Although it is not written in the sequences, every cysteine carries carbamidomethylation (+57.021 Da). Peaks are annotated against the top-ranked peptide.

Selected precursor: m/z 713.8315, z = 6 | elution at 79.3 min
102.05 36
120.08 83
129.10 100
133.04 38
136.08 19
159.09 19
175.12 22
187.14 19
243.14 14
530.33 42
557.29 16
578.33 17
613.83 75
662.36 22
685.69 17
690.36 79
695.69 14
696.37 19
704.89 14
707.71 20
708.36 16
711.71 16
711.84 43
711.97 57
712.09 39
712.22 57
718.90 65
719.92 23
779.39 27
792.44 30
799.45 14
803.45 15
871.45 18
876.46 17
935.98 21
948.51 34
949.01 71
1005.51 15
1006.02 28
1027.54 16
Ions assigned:
| m/z | ion |
|---|---|
| 102.05 | E immonium |
| 120.08 | F immonium |
| 129.10 | a2 |
| 133.04 | C(cam) immonium |
| 136.08 | Y immonium |
| 175.12 | y1 |
| 530.33 | y4 |
| 557.29 | b11 2+ |
| 613.83 | b12 2+ |
| 662.36 | b13 2+ |
| 690.36 | y5 |
| 718.90 | b14 2+ |
| 792.44 | b15 2+ |
Rank 1: GVTHLKPGDHALPIFTGECGECTYCKSEESNLCELLR
How sure: 90%
Mods: only the fixed ones | Formula: C181H285N51O61S4 | Share of listed intensity explained: 48% | Bond coverage: 8 of 36 | Neutral mass: 4276.945 Da

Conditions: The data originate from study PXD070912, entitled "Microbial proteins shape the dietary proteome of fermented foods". Conditions of this sample: material: tempeh; extract: SDS lysate, S-Trap tryptic peptides. Proteins were proteolysed with trypsin. Recorded with HCD fragmentation (instrument: Orbitrap Exploris 480).